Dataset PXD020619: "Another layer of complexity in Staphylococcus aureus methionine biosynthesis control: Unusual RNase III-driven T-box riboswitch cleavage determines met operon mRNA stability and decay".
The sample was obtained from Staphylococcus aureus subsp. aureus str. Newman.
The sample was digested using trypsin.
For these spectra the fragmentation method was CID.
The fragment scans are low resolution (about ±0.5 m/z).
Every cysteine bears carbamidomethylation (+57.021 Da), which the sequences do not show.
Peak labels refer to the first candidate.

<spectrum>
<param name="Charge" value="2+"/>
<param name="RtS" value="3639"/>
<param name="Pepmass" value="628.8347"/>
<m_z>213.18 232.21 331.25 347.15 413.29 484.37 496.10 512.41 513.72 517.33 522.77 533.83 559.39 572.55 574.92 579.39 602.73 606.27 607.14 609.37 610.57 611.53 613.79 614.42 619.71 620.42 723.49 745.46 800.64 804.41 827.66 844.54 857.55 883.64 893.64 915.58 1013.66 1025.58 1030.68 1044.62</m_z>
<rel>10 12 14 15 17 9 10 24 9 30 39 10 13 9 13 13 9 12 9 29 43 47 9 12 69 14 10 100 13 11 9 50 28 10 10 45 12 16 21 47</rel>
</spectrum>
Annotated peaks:
232.21	y2
347.15	y3
517.33	y5
745.46	y7
844.54	y8
915.58	y9
1044.62	y10
522.77	y10(2+)
579.39	y11(2+)
213.18	b2
413.29	b4
512.41	b5
1025.58	b10
609.37	b6-17
723.49	b7-17
893.64	b9-17
484.37	a5
619.71	precursor-18(2+)
Assignment: VLEAVNNGLDGR
Probability correct: 0.99
Modifications: none
Chemical formula: C52H89N17O19
Precursor mass error: +2.2 ppm
Bond coverage: 8 of 11
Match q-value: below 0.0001
From protein: Putative long chain fatty acid-CoA ligase VraA (NWMN_0123, A0A0H3K687)